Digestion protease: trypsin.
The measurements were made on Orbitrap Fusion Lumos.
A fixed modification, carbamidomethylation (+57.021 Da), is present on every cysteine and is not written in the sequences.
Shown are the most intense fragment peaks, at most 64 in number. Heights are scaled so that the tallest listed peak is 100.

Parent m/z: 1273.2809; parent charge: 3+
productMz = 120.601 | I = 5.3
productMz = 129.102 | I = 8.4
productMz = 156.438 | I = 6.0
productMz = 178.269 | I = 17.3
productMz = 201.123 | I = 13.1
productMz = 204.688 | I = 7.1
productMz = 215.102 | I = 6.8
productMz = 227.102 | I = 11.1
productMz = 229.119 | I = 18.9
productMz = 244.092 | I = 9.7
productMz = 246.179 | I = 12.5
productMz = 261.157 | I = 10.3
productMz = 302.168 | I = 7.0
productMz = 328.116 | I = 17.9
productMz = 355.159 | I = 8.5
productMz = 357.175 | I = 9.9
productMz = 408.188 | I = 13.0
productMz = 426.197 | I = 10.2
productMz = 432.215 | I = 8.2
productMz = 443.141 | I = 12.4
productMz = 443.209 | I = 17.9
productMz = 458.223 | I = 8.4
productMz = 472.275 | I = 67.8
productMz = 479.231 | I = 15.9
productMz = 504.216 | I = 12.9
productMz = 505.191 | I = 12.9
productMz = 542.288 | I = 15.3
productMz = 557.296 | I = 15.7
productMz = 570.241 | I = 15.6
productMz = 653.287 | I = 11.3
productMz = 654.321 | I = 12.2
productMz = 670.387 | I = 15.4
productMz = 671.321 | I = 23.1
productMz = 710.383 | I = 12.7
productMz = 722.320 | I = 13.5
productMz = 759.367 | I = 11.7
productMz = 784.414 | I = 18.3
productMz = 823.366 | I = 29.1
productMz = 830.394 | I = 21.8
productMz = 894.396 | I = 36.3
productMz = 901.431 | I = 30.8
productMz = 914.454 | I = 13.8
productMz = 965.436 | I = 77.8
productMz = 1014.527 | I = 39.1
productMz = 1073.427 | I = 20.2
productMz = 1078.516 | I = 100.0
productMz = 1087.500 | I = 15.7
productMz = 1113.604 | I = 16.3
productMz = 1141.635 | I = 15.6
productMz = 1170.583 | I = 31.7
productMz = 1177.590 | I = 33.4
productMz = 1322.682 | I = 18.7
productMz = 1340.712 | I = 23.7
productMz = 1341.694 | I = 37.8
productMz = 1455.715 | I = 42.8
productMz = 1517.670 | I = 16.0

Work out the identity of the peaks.
261.157 = y2 +NK | 408.188 = y3 +M(+15.99) | 479.231 = y4 +A | 722.320 = y6 +NE | 823.366 = y7 +T | 894.396 = y8 +A | 965.436 = y9 +A | 1078.516 = y10 +L | 1177.590 = y11 +V | 229.119 = b2 +EV | 443.209 = b4 +VD | 542.288 = b5 +V | 671.321 = b6 +E | 784.414 = b7 +I | 1170.583 = b10 +KEE | 1340.712 = b12 +AV | 1455.715 = b13 +D | 129.102 = y1-H2O | 759.367 = y7-CH4SO | 1014.527 = y10-CH4SO | 1341.694 = y13-CH4SO | 1322.682 = b12-H2O | 201.123 = a2 | 215.102 = internal VD | 244.092 = internal QD | 328.116 = internal DPD | 357.175 = internal LQD | 443.141 = internal DPDD | 458.223 = internal KEEA | 504.216 = internal M(+15.99)LQD | 570.241 = internal PDDIE

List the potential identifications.
1. EVVDVEIKEEAVDPDDIEM(+15.99)LQDLVLAATNEAM(+15.99)NK | 99%

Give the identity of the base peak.
That's y10 at m/z 1078.516, in other words the last 10 residues (LAATNEAMNK), charge 1+.